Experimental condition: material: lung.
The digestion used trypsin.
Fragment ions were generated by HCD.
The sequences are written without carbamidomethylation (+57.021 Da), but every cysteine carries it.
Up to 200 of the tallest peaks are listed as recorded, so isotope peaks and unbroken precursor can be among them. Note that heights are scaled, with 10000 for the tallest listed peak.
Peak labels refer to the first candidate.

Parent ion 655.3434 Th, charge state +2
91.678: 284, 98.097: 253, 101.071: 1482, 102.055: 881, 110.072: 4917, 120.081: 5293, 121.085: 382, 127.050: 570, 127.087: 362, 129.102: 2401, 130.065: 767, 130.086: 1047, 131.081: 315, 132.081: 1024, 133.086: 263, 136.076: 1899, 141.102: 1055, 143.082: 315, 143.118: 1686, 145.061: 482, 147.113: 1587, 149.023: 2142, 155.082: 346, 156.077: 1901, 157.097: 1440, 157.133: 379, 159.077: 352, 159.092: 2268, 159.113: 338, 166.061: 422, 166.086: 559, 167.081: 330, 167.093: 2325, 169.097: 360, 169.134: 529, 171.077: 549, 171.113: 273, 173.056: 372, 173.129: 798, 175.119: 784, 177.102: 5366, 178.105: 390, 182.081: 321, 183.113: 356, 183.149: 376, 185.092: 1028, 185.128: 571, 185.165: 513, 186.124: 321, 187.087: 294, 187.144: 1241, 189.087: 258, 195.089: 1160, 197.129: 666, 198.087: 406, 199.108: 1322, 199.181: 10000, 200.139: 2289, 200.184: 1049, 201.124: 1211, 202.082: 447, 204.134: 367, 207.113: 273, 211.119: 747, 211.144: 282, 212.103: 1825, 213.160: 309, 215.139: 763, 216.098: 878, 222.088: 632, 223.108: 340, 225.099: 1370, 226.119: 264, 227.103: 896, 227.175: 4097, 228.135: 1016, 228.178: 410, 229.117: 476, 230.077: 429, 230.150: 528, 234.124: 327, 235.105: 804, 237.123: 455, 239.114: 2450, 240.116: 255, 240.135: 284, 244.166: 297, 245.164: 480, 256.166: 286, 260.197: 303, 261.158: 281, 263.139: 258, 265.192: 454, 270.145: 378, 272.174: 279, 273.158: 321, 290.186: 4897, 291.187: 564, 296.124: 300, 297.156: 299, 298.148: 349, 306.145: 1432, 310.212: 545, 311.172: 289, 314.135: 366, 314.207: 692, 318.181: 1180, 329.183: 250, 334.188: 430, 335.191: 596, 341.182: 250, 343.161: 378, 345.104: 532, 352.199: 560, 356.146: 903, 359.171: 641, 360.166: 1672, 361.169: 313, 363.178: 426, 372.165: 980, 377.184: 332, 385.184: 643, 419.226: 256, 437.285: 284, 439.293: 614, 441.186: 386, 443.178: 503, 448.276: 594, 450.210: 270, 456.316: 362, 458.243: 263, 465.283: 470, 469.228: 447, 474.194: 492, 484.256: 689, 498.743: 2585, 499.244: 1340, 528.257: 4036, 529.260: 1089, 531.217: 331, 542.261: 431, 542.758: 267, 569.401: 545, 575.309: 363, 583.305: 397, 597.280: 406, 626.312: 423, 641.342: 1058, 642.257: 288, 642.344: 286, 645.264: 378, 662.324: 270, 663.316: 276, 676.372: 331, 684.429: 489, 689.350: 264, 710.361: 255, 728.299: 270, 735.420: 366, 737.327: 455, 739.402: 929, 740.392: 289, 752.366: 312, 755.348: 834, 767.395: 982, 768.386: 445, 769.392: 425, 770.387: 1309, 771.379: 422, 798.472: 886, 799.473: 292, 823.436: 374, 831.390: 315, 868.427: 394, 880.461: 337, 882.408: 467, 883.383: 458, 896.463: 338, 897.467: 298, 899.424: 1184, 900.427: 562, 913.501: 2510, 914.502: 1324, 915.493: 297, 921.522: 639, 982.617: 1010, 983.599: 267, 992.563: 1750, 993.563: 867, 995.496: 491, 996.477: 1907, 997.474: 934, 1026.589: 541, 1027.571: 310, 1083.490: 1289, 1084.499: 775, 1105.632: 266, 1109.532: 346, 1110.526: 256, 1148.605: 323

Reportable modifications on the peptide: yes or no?
No modifications to list.

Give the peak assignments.
223.11  y2 +FG
360.17  y3 +H
528.26  y5 +PA
641.34  y6 +L
770.39  y7 +E
899.42  y8 +E
996.48  y9 +P
498.74  y9++
542.26  y10++ +S
227.18  b2 +LI
314.21  b3 +S
752.37  y7-H2O
199.18  a2
296.12  int SPE-H2O
314.14  int SPE
356.15  int PEE
443.18  int SPEE
469.23  int PEEL
102.06  imm E
110.07  imm H
120.08  imm F
121.09  imm F isotope
200.18  a2 isotope
228.18  b2 isotope
361.17  y3 isotope
499.24  y9++ isotope
529.26  y5 isotope
542.76  y10++ isotope
642.34  y6 isotope
900.43  y8 isotope
997.47  y9 isotope

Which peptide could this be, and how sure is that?
1) LISPEELPAHFG | 99%

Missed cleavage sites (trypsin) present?
Missed sites: 0.

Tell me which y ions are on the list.
y2, y3, y5, y6, y7, y8, y9 and y10.

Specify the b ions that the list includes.
b2 and b3.